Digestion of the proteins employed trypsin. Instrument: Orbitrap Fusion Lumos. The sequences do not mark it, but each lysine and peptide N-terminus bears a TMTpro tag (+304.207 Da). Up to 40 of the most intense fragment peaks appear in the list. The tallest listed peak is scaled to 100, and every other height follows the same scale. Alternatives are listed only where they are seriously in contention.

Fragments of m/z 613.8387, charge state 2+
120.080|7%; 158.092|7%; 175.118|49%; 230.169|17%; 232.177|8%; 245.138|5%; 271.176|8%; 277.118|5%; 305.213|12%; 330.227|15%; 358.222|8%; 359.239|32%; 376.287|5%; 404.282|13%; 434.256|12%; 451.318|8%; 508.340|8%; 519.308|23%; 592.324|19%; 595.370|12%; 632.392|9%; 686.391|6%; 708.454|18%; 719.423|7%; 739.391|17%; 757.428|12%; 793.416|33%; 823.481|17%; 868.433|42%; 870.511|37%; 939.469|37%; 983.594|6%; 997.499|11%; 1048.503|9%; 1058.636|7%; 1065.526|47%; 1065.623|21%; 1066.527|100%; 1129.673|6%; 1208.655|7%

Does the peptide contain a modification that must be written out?
Modifications to report: none.

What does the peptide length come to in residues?
Residues: 8.

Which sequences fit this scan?
1. EGTFEAIR (99%)

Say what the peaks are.
120.080 immonium F, 158.092 y1-NH3, 175.118 y1, 271.176 y2-NH3, 305.213 intact tag, 359.239 y3, 434.256 b1, 592.324 b3, 739.391 b4, 793.416 y7, 868.433 b5, 939.469 b6

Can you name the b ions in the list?
b1, b3, b4, b5 and b6.